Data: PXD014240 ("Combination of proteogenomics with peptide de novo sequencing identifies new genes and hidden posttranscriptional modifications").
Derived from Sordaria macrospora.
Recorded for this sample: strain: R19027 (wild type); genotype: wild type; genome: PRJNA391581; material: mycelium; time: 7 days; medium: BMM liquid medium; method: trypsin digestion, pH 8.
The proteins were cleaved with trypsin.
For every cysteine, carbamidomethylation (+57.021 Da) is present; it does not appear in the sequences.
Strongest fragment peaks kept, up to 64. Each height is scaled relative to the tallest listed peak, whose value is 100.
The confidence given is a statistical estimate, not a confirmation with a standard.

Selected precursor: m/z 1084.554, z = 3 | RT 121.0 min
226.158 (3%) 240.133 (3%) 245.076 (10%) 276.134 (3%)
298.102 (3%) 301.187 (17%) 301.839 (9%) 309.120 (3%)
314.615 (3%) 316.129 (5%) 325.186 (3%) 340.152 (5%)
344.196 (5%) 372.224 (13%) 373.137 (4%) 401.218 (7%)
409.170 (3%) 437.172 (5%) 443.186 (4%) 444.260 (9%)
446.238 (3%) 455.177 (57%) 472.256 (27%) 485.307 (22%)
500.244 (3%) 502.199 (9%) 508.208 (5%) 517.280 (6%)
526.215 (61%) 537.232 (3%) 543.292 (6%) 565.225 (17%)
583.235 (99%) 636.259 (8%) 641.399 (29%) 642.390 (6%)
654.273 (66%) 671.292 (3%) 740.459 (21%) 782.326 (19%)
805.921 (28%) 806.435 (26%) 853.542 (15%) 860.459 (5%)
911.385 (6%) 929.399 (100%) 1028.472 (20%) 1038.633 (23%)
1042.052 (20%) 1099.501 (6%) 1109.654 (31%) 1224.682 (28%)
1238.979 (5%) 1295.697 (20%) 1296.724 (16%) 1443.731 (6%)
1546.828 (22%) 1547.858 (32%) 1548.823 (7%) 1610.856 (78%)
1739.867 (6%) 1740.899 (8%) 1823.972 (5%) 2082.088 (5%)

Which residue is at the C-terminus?
Lysine (K)

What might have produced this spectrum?
[Gln->pyro-Glu]-QVEDAGAQFVAAPVFGAPAM[Oxidation]ADAGQLVGVLAGPK (99%)

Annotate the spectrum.
301.187 [y3], 372.224 [y4], 485.307 [y5], 641.399 [y7], 740.459 [y8], 853.542 [y9], 1038.633 [y11], 1109.654 [y12], 1224.682 [y13], 1610.856 [y17], 805.921 [y17^2], 2082.088 [y22], 340.152 [b3], 455.177 [b4], 526.215 [b5], 583.235 [b6], 654.273 [b7], 782.326 [b8], 929.399 [b9], 1028.472 [b10], 1099.501 [b11], 437.172 [b4-H2O], 508.208 [b5-H2O], 565.225 [b6-H2O], 636.259 [b7-H2O], 911.385 [b9-H2O], 240.133 [int. AAP], 245.076 [int. ED], 276.134 [int. QF], 344.196 [int. PVF], 373.137 [int. EDAG], 401.218 [int. PVFG], 446.238 [int. AQFV], 472.256 [int. PVFGA], 502.199 [int. PAM[Oxidation]AD]

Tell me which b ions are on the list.
b3, b4, b5, b6, b7, b8, b9, b10 and b11.

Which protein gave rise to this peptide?
Uncharacterized protein (SMACR_00871, A0A8S9A7H8), residues 113 to 146.